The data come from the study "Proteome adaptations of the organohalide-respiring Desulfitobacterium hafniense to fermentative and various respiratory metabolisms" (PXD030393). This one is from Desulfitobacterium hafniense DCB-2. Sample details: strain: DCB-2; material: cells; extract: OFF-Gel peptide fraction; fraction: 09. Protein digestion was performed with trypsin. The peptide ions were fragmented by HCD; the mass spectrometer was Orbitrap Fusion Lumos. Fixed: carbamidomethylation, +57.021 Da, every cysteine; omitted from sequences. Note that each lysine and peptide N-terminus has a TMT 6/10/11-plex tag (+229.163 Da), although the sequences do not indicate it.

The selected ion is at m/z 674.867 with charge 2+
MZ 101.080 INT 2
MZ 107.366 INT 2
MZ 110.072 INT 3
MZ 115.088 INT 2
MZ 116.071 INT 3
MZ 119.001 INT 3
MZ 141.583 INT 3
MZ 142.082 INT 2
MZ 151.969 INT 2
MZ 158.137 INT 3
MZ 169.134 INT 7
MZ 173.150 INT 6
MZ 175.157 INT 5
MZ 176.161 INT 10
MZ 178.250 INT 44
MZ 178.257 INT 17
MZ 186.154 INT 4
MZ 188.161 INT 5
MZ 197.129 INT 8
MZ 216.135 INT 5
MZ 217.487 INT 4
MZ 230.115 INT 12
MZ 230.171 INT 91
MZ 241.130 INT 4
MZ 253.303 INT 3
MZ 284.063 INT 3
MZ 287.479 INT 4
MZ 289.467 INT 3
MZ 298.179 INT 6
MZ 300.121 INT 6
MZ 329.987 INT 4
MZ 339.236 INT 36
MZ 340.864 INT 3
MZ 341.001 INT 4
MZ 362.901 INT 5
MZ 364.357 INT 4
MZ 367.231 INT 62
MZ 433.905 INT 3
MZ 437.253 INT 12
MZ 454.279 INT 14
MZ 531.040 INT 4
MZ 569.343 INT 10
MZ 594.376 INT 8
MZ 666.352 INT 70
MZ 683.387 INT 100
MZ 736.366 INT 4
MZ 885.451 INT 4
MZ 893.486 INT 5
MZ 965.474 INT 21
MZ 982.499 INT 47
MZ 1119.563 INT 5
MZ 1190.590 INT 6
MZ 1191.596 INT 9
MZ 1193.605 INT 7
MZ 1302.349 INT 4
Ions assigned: 230.115 = y2 +PN | 683.387 = y6 | 885.451 = y8 +SD | 982.499 = y9 +P | 367.231 = b1 +H | 965.474 = y9-NH3 | 339.236 = a1 | 169.134 = int(PV-CO) | 197.129 = int(PV) | 298.179 = int(PVT) | 300.121 = int(PSD) | 454.279 = int(PVTR) | 110.072 = imm. H | 230.171 = intact tag
Leading candidate: HPSDPVTRPN
Match probability: 55%
Neutral mass: 1347.719 Da